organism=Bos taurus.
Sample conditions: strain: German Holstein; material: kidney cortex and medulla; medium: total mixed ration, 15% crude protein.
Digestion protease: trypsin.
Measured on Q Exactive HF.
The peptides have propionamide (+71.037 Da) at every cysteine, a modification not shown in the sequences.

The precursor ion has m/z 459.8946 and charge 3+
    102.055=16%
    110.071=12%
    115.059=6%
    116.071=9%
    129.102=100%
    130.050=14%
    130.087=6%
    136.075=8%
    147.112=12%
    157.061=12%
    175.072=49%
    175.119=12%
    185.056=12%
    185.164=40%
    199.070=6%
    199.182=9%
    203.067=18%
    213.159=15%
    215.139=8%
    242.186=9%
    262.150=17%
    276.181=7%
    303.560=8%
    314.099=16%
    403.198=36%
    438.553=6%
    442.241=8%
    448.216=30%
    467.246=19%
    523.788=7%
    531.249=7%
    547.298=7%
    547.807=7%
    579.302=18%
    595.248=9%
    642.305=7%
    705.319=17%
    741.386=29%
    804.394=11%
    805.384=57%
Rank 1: DSELKPLM[+15.9949]GESR
Match confidence: high
Modifications: oxidation on M8; Formula: C56H96N16O22S; Theoretical neutral mass: 1376.6606 Da; Mass error: +1.0 ppm; Intensity explained: 52%; Cleavages seen: 8 of 11; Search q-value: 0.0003; Neutral mass: 1376.662 Da
Fragment ions:
ion	m/z
y1	175.119
y2	262.150
y4	448.216
y5	595.248
y7	805.384
y7++	403.198
y8++	467.246
y9++	523.788
b2	203.067
y5-CH4SO	531.249
y7-CH4SO	741.386
y10-H2O++	579.302
b2-H2O	185.056
b3-H2O	314.099
a2	175.072
LK internal	242.186
imm(E)	102.055